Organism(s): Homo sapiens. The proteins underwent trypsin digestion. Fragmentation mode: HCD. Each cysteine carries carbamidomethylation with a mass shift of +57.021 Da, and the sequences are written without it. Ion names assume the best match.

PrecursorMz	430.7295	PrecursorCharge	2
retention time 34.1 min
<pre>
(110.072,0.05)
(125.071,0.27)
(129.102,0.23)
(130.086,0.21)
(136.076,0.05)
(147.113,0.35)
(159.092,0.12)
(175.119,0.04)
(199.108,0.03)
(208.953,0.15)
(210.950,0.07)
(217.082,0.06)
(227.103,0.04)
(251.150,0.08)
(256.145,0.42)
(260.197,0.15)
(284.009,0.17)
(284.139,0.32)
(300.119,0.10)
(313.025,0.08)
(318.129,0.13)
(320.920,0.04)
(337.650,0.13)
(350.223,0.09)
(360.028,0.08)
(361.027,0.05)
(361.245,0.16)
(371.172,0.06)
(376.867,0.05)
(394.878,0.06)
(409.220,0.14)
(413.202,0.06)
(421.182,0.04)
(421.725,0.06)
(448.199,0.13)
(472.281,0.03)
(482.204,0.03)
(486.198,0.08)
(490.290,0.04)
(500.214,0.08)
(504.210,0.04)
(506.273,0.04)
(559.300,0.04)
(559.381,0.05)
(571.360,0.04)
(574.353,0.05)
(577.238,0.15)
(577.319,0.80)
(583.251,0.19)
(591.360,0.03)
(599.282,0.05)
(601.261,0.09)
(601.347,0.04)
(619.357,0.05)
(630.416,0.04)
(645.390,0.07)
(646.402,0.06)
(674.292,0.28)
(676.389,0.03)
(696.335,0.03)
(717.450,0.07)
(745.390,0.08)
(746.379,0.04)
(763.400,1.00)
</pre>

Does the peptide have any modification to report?
No modifications to list.

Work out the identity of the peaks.
y1 (147.113); y2 (260.197); y3 (361.245); y4 (490.290); y5 (577.319); y6 (763.400); b2 (284.139); b3 (371.172); b4 (500.214); b5 (601.261); y1-H2O (129.102); y1-NH3 (130.086); y4-H2O (472.281); y6-H2O (745.390); y6-NH3 (746.379); b4-H2O (482.204); b5-H2O (583.251); b6-H2O (696.335); a2 (256.145); p-H2O++ (421.725); SE internal (217.082); SET-H2O internal (300.119); SET internal (318.129); WSET internal (504.210); W immonium (159.092)

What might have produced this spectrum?
PWSETIK
Confidence in the match: 99%
Alternative assignments: -

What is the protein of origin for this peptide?
Mediator of RNA polymerase II transcription subunit 1 (MED1, Q15648), residues 32 to 38.

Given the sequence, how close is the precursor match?
The theoretical value, m/z 430.7293, yields a relative error of +0.6 ppm.

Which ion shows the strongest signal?
m/z: 763.400 | Ion: y6 | Description: the last 6 residues (WSETIK), charge 1+